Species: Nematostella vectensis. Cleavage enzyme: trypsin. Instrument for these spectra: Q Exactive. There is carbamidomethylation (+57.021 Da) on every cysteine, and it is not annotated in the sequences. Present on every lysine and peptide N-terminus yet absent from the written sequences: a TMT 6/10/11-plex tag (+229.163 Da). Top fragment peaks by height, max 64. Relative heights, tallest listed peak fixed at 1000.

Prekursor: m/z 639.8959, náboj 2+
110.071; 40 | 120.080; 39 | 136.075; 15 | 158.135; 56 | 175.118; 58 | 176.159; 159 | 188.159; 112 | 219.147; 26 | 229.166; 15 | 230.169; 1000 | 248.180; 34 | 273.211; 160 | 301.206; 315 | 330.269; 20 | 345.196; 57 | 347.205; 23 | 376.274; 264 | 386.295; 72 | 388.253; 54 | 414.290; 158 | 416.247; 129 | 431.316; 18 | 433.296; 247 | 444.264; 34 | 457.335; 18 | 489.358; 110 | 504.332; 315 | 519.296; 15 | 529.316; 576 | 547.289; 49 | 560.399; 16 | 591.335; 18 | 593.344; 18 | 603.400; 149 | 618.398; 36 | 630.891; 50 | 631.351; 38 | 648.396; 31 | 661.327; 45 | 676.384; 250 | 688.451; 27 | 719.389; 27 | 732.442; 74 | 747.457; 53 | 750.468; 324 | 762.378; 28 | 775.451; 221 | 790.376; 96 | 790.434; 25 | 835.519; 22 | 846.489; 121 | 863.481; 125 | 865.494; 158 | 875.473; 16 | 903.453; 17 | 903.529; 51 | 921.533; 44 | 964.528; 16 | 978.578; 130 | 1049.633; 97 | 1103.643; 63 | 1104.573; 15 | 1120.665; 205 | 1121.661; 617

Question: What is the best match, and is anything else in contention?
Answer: ALDFVAGK
Chance of being right: 99%

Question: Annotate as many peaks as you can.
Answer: 120.080 immonium F, 230.169 cleaved tag, 273.211 a_1, 301.206 b_1, 376.274 y_1, 386.295 a_2, 414.290 b_2, 433.296 y_2, 504.332 y_3, 529.316 b_3, 603.400 y_4, 630.891 precursor-H2O²⁺, 676.384 b_4, 747.457 a_5, 750.468 y_5, 775.451 b_5, 846.489 b_6, 865.494 y_6, 978.578 y_7

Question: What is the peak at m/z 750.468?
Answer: The peak at m/z 750.468 comes from y_5, that is, the last 5 residues (FVAGK), charge 1+.

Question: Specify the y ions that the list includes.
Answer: y1, y2, y3, y4, y5, y6 and y7.

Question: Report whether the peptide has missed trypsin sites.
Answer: No missed sites.